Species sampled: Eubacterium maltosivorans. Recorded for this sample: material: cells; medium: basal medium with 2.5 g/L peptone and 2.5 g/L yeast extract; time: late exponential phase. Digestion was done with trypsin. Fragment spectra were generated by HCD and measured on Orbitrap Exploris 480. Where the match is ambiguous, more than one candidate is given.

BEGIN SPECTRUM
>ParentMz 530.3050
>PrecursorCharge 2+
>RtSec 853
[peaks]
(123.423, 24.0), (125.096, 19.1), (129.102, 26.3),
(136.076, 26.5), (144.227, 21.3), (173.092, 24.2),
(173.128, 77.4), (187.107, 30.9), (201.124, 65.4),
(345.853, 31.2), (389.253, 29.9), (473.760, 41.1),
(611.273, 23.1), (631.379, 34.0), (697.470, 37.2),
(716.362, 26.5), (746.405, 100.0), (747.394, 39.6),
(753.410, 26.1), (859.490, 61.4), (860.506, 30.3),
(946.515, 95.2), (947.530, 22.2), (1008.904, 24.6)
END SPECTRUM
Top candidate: LSLDEINKK
Estimated probability: 99%
Alternatives: none in contention
Modifications: none
Error: -1.6 ppm
Matched intensity: 57%
Backbone bonds with an ion: 5 of 8
Species: Eubacterium maltosivorans
Precursor neutral mass: 1058.595 Da
Assigned peaks: 129.10: y1-H2O, 173.13: a2, 201.12: b2, 389.25: y3, 473.76: y8++, 631.38: y5, 746.41: y6, 859.49: y7, 946.52: y8